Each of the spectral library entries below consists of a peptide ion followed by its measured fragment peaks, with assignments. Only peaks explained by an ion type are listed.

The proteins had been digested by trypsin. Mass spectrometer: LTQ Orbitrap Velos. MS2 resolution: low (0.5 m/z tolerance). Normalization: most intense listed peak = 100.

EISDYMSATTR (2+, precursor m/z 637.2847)
-----
- 377.3;31 y3
- 427.2;24 b4-H2O
- 448.3;28 y4
- 516.4;13 y9²⁺
- 535.3;100 y5
- 536.4;19 y5 13C
- 608.4;23 b5
- 666.4;74 y6
- 667.4;13 y6 13C
- 808.4;11 b7-H2O
- 829.4;28 y7
- 944.5;11 y8
- 1031.5;50 y9
- 1032.4;12 y9 13C
-----
Certainty: secure, 99%

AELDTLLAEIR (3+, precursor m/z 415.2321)
-----
- 175.2;6 y1
- 201.0;9 b2
- 244.7;21 y4²⁺
- 288.2;26 y2
- 301.3;55 y5²⁺
- 322.2;15 b6²⁺
- 378.9;78 b7²⁺
- 399.3;11 y3-H2O or y7-H2O²⁺
- 488.3;100 y4
- 489.3;21 y4 13C
- 522.5;13 y9²⁺
- 530.3;17 b5
- 531.4;3 b5 13C
- 601.4;37 y5
- 602.4;11 y5 13C
- 625.4;10 b6-H2O
- 626.4;3 b6-H2O 13C
- 643.4;71 b6
- 644.4;24 b6 13C
- 738.4;3 b7-H2O
- 756.4;28 b7
- 757.5;10 b7 13C
-----
Certainty: secure, 99%

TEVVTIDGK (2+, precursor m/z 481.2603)
-----
- 203.1;16 a2
- 231.1;41 b2
- 330.2;20 b3
- 429.3;15 b4
- 430.4;5 b4 13C
- 432.3;8 y4
- 472.0;53 prec-H2O²⁺
- 530.3;19 b5
- 531.3;6 b5 13C
- 533.3;27 y5
- 534.3;6 y5 13C
- 632.4;45 y6
- 633.3;12 y6 13C
- 731.4;100 y7
- 732.4;29 y7 13C
- 758.4;5 b7
-----
Certainty: secure, 99%

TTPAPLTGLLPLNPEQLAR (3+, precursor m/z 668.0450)
-----
- 357.4;8 y6²⁺
- 414.4;8 y7²⁺
- 483.5;12 b10²⁺
- 487.4;7 y4
- 519.5;100 y9²⁺
- 532.0;9 b11²⁺
- 576.0;41 y10²⁺
- 581.4;9 b6
- 588.4;9 b12²⁺
- 632.5;9 y11²⁺
- 645.6;19 b13²⁺
- 682.5;12 b7
- 713.4;31 y6
- 714.5;15 y6 13C
- 816.7;17 y15²⁺
- 827.5;16 y7
- 828.5;8 y7 13C
- 852.6;21 b9
- 853.6;9 b9 13C
- 900.4;32 y17²⁺
- 905.6;7 b18-H2O²⁺
- 947.6;10 b10-H2O
- 965.5;25 b10
- 966.6;13 b10 13C
- 1037.6;51 y9
- 1038.6;28 y9 13C
-----
Certainty: secure, 99%